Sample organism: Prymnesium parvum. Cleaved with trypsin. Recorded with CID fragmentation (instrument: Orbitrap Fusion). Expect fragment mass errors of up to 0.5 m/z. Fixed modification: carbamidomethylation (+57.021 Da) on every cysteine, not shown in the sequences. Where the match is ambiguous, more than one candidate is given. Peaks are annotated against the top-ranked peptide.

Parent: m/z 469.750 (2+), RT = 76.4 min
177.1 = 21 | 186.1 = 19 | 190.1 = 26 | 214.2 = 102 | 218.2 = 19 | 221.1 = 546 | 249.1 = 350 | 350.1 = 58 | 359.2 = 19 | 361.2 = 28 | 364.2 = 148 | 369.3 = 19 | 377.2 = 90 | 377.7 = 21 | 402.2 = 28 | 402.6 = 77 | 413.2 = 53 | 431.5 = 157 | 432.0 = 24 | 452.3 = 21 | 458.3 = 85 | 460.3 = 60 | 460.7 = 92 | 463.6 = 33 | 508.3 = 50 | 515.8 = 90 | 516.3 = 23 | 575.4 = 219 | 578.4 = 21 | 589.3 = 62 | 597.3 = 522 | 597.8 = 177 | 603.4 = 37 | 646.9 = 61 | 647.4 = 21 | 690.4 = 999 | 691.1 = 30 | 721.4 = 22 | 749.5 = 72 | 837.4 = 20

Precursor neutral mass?
First m/z − 1.00728, then × 2: 937.485 Da.

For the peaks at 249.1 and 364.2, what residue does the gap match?
The separation is 115.1, consistent with aspartate (D) at residue mass 115.0.

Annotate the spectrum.
218.2 [y2], 221.1 [a2], 249.1 [b2], 364.2 [b3], 460.7 [parent-H2O++], 575.4 [y5], 690.4 [y6], 721.4 [b6]

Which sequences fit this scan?
TFDPIFAK
Conf.: confident

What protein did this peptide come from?
Cilia- and flagella-associated protein 43 (AB1Y20_023015, A0AB34JDP8), residues 653 to 660.

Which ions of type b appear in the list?
b2, b3 and b6.